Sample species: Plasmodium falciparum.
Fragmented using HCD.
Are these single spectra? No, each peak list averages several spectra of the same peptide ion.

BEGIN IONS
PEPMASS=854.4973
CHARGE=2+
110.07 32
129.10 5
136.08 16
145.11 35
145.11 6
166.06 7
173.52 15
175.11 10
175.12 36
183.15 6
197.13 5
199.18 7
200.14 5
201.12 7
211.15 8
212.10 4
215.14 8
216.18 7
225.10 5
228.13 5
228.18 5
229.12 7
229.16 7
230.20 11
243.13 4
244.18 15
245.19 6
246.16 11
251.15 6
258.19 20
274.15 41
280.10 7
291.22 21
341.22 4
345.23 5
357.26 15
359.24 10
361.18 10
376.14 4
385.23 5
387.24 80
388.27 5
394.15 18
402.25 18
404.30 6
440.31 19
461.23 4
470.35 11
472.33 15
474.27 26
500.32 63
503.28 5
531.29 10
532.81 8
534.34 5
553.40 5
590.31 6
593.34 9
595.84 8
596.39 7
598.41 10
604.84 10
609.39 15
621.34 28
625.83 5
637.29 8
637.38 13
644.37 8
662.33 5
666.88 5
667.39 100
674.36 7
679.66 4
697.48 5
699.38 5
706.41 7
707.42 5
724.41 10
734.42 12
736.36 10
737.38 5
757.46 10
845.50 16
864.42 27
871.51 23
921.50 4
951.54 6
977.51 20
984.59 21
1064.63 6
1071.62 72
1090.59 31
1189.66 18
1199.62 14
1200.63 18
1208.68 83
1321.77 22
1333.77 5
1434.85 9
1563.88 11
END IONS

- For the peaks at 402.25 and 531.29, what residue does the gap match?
  The observed gap, 129.04, agrees with the residue mass of glutamate (E), 129.04.

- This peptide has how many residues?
  13 amino acid residues.

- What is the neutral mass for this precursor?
  (m/z − 1.00728) × 2 = 1706.980 Da.

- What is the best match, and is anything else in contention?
  (+144.10)-EIIHSLNLIENIR
Estimated confidence: 99%
Next best: none

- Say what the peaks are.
  110.07	imm H
145.11	cleaved tag
175.12	y1
200.14	int LN-CO
201.12	int SL
215.14	int IE-CO
225.10	int HS
228.13	int LN
243.13	int IE
246.16	a1
251.15	int IH
274.15	b1
341.22	int LNL
359.24	a2
387.24	b2
402.25	y3
472.33	a3
500.32	b3
531.29	y4
532.81	b8++
595.84	y10-H2O++
604.84	y10++
609.39	a4
637.38	b4
644.37	y5
706.41	b5-H2O
707.42	b5-H2O isotope
724.41	b5
757.46	y6
845.50	precursor-H2O++
871.51	y7
951.54	b7
984.59	y8
1064.63	b8
1071.62	y9
1208.68	y10
1321.77	y11
1434.85	y12